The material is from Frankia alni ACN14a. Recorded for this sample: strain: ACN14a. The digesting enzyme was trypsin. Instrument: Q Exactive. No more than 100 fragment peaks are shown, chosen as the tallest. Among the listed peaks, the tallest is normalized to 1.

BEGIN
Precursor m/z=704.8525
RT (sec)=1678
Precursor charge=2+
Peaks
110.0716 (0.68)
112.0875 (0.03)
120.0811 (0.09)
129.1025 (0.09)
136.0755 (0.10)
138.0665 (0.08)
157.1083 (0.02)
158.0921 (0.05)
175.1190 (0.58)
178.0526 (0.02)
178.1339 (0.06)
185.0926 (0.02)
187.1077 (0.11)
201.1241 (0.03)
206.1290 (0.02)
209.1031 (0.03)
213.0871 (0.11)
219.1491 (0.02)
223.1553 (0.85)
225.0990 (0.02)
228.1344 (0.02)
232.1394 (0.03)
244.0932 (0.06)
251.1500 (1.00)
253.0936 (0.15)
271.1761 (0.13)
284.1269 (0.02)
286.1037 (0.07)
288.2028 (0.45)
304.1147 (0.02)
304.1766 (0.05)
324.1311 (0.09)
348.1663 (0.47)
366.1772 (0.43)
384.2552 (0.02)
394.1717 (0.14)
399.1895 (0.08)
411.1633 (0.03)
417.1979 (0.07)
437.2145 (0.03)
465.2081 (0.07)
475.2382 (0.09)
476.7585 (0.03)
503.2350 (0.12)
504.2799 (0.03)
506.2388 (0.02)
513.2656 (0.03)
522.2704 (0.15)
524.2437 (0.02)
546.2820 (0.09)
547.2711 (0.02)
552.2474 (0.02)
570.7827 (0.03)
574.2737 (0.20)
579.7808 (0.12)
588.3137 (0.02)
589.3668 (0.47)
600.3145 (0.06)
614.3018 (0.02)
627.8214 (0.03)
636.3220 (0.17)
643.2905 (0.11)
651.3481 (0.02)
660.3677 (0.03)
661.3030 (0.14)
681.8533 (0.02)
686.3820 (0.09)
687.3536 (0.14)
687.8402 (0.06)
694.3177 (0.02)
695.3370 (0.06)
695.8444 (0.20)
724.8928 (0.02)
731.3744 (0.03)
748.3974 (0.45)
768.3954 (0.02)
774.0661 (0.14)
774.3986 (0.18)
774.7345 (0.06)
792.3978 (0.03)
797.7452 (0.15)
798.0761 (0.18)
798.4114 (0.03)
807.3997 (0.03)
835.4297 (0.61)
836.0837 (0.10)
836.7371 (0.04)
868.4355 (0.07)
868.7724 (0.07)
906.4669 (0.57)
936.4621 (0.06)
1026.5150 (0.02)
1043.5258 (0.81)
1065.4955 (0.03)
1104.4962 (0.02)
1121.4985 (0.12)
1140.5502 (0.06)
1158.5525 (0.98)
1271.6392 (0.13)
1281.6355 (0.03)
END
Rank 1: HLDHASPFSEIR, 0.99
Elemental formula: C62H93N19O19
Matched intensity: 73%
Bond coverage: 10 of 11
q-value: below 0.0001
Residues the ladder does not order: S9-E10
Fragment matches: 110.0716 [imm H] | 112.0875 [imm R-NH3] | 120.0811 [imm F] | 157.1083 [y1-H2O] | 158.0921 [y1-NH3] | 175.1190 [y1] | 185.0926 [internal SP] | 209.1031 [internal HA] | 223.1553 [a2] | 225.0990 [internal DH-CO] | 251.1500 [b2] | 253.0936 [internal DH] | 271.1761 [y2-NH3] | 288.2028 [y2] | 324.1311 [internal DHA] | 348.1663 [b3-H2O] | 366.1772 [b3] | 411.1633 [internal DHAS] | 437.2145 [internal LDHA] | 475.2382 [a4] | 503.2350 [b4] | 504.2799 [y4] | 513.2656 [y9-H2O(2+)] | 522.2704 [y9(2+)] | 546.2820 [a5] | 552.2474 [b10-H2O(2+)] | 574.2737 [b5] | 579.7808 [y10(2+)] | 636.3220 [y11(2+)] | 643.2905 [b6-H2O] | 651.3481 [y5] | 661.3030 [b6] | 695.8444 [precursor-H2O(2+)] | 731.3744 [y6-NH3] | 748.3974 [y6] | 835.4297 [y7] | 906.4669 [y8] | 1043.5258 [y9] | 1121.4985 [b10] | 1140.5502 [y10-H2O] | 1158.5525 [y10] | 1271.6392 [y11]